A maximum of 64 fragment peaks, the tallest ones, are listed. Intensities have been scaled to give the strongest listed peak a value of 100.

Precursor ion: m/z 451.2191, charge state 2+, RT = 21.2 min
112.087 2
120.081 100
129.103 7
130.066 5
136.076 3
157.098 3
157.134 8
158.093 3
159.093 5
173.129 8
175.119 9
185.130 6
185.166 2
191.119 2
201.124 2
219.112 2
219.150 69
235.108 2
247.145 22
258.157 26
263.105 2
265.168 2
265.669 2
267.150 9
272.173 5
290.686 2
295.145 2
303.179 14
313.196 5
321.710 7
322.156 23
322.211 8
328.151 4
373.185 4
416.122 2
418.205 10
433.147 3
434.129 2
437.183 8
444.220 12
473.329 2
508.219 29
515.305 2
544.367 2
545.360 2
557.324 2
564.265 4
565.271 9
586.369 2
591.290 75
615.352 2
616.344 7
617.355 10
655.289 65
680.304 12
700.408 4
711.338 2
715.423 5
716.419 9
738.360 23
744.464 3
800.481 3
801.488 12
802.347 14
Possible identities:
1. VFFADM[Oxidation]R, probability 0.99
PTMs: oxidation on M6; Calculated mass: 900.4164 Da; Mass error: +8.1 ppm; Matched intensity: 69%; Bonds covered: 5 of 6; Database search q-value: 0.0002; Measured neutral mass: 900.424 Da
Annotated peaks: imm R-NH3 112.087 | imm F 120.081 | y1-NH3 158.093 | y1 175.119 | FA-CO internal 191.119 | FA internal 219.112 | a2 219.150 | b2 247.145 | y2-CH4SO 258.157 | FF-CO internal 267.150 | FF internal 295.145 | y2 322.156 | y5++ 328.151 | y3-CH4SO 373.185 | y3 437.183 | y4-CH4SO 444.220 | y4 508.219 | y5-CH4SO 591.290 | y5 655.289 | y6-CH4SO 738.360

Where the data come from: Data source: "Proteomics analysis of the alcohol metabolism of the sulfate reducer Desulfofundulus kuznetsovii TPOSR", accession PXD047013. Sample organism: Desulfofundulus sp. TPOSR. The sample: strain: TPOSR (DSM 110707); genome: GCF_011393055.1; material: cells; treatment: lactate (20 mM) as electron donor; time: mid-exponential phase. Enzyme: trypsin. Mass spectrometer Orbitrap Exploris 480, fragmentation HCD.